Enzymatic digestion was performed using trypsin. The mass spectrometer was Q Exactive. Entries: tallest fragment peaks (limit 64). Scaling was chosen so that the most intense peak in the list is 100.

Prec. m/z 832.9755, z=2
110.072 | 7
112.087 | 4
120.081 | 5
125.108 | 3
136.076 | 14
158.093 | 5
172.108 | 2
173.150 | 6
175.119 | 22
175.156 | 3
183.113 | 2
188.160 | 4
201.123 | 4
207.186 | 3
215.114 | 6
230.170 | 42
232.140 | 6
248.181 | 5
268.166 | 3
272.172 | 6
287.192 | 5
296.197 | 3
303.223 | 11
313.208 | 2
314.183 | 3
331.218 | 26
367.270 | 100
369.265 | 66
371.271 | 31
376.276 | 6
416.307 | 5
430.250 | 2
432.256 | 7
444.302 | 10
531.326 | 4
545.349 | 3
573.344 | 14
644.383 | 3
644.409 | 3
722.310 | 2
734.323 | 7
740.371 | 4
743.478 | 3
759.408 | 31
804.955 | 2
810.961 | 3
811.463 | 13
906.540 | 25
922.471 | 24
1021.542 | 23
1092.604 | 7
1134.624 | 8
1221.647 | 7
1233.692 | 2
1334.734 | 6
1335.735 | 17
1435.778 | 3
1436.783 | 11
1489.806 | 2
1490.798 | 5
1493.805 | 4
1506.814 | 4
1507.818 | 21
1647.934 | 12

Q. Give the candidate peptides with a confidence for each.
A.
  (+229.16)-TIEADYVLVTVGR (99%)

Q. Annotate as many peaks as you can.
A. 112.087 (Imm-R-NH3); 136.076 (Imm-Y); 158.093 (y1-NH3); 175.119 (y1); 215.114 (y2-NH3); 230.170 (cleaved tag); 232.140 (y2); 303.223 (a1); 314.183 (y3-NH3); 331.218 (b1); 416.307 (a2); 432.256 (y4); 444.302 (b2); 531.326 (y5); 545.349 (a3); 573.344 (b3); 644.383 (b4); 644.409 (y6); 743.478 (y7); 759.408 (b5); 906.540 (y8); 922.471 (b6); 1021.542 (b7); 1092.604 (y10); 1134.624 (b8); 1221.647 (y11); 1233.692 (b9); 1334.734 (b10)